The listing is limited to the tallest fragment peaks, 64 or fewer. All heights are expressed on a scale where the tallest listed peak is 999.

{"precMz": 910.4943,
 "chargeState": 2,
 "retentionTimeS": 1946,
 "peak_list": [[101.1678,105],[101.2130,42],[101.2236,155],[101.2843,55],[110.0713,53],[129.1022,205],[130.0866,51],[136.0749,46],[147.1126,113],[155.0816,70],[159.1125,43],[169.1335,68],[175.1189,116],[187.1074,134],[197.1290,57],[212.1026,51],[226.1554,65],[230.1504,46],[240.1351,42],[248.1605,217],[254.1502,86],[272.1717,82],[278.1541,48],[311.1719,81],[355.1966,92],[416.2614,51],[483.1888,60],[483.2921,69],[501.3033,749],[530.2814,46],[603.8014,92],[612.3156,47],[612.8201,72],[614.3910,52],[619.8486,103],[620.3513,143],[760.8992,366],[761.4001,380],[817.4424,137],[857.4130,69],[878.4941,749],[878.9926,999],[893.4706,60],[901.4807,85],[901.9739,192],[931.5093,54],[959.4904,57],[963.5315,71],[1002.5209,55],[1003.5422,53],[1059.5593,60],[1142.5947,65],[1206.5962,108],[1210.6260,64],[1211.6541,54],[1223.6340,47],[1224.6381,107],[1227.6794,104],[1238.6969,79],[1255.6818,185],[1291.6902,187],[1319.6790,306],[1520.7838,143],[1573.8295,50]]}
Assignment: ISFRELANAGM[Oxidation]IPGVTK
Confidence in the match: very strong, 99%
Modified residues: oxidation on M11
Elemental formula: C80H134N22O24S
Calculated mass: 1818.9662 Da
Error: +4.3 ppm
Share of listed intensity explained: 57%
Bonds covered: 6 of 16
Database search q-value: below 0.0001
Protein: Small ribosomal subunit protein uS14 (rpsN, B2UP25)
Position in protein: 70-86
Organism: Akkermansia muciniphila
Ions assigned: 147.1126: y1; 248.1605: y2; 501.3033: y5; 614.3910: y6; 931.5093: b8; 1059.5593: b10; 530.2814: b10²⁺; 1206.5962: b11; 603.8014: b11²⁺; 1319.6790: b12; 129.1022: y1-H2O; 130.0866: y1-NH3; 230.1504: y2-H2O; 483.2921: y5-H2O; 1142.5947: b11-CH4SO; 1255.6818: b12-CH4SO; 1291.6902: a12; 878.4941: precursor-CH4SO²⁺; 901.4807: precursor-H2O²⁺; 901.9739: precursor-NH3²⁺; 254.1502: int. PGV; 355.1966: int. PGVT; 878.9926: precursor-CH4SO²⁺ 13C

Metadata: Source organism: Akkermansia muciniphila ATCC BAA-835. Experimental condition: strain: MucT (ATCC BAA-835); material: cells; medium: basal medium; treatment: vehicle control; time: 21 h. Protein cleavage by trypsin. The spectra come from Orbitrap Exploris 480, and fragmentation was by HCD.